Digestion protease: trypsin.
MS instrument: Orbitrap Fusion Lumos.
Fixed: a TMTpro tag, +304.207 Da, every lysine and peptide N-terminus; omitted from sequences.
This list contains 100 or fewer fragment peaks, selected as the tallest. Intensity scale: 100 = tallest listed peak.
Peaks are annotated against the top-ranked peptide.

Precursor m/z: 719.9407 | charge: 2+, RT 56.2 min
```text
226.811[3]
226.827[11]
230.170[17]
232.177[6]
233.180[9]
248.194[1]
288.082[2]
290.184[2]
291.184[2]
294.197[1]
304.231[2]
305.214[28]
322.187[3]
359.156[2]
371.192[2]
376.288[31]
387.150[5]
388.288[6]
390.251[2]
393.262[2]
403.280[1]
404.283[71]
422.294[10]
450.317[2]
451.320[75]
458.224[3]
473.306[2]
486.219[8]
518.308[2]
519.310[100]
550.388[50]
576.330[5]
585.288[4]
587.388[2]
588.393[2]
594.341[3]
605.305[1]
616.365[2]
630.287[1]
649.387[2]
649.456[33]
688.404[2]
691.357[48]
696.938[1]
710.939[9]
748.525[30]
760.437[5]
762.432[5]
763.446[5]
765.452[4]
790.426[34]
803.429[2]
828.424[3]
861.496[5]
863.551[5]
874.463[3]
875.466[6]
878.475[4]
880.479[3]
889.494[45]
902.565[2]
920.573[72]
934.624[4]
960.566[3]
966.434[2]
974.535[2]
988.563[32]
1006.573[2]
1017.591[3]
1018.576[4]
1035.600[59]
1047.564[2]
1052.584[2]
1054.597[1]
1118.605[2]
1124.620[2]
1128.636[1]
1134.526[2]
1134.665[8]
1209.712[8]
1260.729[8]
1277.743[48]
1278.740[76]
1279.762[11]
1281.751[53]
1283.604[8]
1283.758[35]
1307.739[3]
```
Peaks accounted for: internal N(deam)GD (288.082); whole tag (305.214); internal GDVV (371.192); a1 (376.288); internal N(deam)GDV (387.150); b1 (404.283); y1 (451.320); y7²⁺ (518.308); b2 (519.310); y2 (550.388); b3 (576.330); y3 (649.456); b4 (691.357); prec-H2O²⁺ (710.939); y4 (748.525); a5 (762.432); b5 (790.426); a6 (861.496); y5 (863.551); b6 (889.494); y6-H2O (902.565); y6 (920.573); a7 (960.566); b7 (988.563); y7-H2O (1017.591); y7-NH3 (1018.576); y7 (1035.600)
Assignment: VN(deam)GDVVVK
Reliability: 0.99
Molecular formula: C52[13C]14H113N11[15N]4O19; Calculated mass: 1437.8688 Da; Precursor error: -1.4 ppm; Explained intensity: 64%; Protein: MaoC family protein (maoC, Q6MPS9); Species: Bdellovibrio bacteriovorus